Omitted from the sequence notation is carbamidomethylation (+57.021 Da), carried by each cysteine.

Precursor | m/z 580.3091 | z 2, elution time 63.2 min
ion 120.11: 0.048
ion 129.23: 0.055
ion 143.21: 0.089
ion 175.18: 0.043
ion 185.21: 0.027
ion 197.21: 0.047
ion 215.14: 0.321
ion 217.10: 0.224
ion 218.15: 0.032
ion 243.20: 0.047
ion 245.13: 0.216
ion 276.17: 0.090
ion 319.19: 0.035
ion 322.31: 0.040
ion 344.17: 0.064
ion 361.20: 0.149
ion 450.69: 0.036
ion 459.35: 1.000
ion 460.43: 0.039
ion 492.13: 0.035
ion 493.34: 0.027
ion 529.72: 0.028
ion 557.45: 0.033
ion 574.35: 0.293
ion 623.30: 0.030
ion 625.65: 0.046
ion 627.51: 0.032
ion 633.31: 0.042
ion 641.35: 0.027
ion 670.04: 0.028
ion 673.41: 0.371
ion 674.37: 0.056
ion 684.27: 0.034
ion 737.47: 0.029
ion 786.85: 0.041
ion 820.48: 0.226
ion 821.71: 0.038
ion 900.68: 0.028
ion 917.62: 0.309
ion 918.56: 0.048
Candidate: EIPFVNVGER
Reliability: high, 99%
Also possible: -
Mass error: +0.3 ppm
Explained intensity: 68%
Backbone bonds with an ion: 6 of 9
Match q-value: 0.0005
Precursor neutral mass: 1158.604 Da
Residues whose order the peaks leave open: E1-I2, N6-V7, G8-E9
Fragment ions:
ion 120.11: 0.048 = immonium F
ion 129.23: 0.055 = unknown
ion 143.21: 0.089 = unknown
ion 175.18: 0.043 = y1
ion 185.21: 0.027 = unknown
ion 197.21: 0.047 = unknown
ion 215.14: 0.321 = a2
ion 217.10: 0.224 = unknown
ion 218.15: 0.032 = unknown
ion 243.20: 0.047 = b2
ion 245.13: 0.216 = unknown
ion 276.17: 0.090 = unknown
ion 319.19: 0.035 = unknown
ion 322.31: 0.040 = b3-H2O
ion 344.17: 0.064 = y3-NH3
ion 361.20: 0.149 = y3
ion 450.69: 0.036 = unknown
ion 459.35: 1.000 = y8++ or a4
ion 460.43: 0.039 = unknown
ion 492.13: 0.035 = unknown
ion 493.34: 0.027 = unknown
ion 529.72: 0.028 = unknown
ion 557.45: 0.033 = unknown
ion 574.35: 0.293 = y5
ion 623.30: 0.030 = unknown
ion 625.65: 0.046 = unknown
ion 627.51: 0.032 = unknown
ion 633.31: 0.042 = unknown
ion 641.35: 0.027 = unknown
ion 670.04: 0.028 = unknown
ion 673.41: 0.371 = y6
ion 674.37: 0.056 = y6 iso1
ion 684.27: 0.034 = unknown
ion 737.47: 0.029 = unknown
ion 786.85: 0.041 = unknown
ion 820.48: 0.226 = y7
ion 821.71: 0.038 = unknown
ion 900.68: 0.028 = unknown
ion 917.62: 0.309 = y8
ion 918.56: 0.048 = y8 iso1

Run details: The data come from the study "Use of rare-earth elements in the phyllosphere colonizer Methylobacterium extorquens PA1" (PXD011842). Origin (species): Methylorubrum extorquens PA1. Sample conditions: strain: PA1; material: bacterial cells. Enzyme: trypsin. Acquisition details: instrument Orbitrap Fusion, fragmentation HCD. Fragments were measured at unit resolution, so match them within 0.5 m/z.